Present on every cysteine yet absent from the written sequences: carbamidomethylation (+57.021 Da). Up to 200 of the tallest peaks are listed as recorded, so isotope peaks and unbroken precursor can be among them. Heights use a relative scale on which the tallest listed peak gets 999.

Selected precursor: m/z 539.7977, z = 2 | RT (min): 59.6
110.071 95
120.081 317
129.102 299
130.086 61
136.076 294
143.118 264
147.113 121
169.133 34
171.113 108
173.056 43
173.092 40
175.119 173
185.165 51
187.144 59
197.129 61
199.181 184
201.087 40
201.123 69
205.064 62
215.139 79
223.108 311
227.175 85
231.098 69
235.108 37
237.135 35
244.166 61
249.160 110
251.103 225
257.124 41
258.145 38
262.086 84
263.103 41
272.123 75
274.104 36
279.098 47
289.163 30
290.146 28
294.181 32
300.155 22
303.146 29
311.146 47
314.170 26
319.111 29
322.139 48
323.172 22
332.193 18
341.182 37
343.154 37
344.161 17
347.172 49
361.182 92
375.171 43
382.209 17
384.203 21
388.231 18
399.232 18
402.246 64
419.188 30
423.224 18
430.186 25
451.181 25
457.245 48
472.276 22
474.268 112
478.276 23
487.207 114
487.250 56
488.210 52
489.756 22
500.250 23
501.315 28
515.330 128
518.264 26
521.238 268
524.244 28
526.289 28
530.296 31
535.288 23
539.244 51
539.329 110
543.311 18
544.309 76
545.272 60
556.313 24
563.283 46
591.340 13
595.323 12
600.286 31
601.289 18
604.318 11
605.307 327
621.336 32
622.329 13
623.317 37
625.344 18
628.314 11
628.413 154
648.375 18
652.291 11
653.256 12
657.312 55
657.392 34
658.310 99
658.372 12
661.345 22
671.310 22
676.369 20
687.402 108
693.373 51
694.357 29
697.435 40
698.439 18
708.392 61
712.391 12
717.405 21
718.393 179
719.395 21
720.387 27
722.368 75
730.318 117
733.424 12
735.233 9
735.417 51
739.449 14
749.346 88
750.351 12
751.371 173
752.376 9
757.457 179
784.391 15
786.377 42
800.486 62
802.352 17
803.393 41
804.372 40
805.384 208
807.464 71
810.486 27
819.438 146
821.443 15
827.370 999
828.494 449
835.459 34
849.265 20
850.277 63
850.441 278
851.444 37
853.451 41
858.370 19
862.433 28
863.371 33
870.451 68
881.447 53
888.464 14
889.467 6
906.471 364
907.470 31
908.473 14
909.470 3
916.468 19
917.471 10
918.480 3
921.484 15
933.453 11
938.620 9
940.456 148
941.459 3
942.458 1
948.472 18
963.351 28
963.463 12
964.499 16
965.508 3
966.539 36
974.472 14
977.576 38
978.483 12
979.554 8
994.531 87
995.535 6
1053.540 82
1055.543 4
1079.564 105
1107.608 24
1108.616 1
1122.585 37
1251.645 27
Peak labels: [(136.076, "imm. Y"), (175.119, "y1+"), (223.108, "a2+"), (251.103, "b2+"), (289.163, "y2+"), (322.139, "b3+"), (402.246, "y3+"), (451.181, "b4+"), (515.330, "y4+"), (628.413, "y5+"), (739.449, "y6-H2O+"), (757.457, "y6+"), (810.486, "y7-H2O+"), (828.494, "y7+")]
Plausible peptides: {"SYAEILLNR": "99%"}
Theoretical neutral mass: 1077.5819 Da; Mass error: -0.9 ppm; Explained intensity: 17%; Precursor neutral mass: 1077.581 Da; Peptide ends: one end was not made by the enzyme

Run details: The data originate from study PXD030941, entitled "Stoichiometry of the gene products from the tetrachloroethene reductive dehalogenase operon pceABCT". Enzyme: trypsin. Instrument | Orbitrap Exploris 480.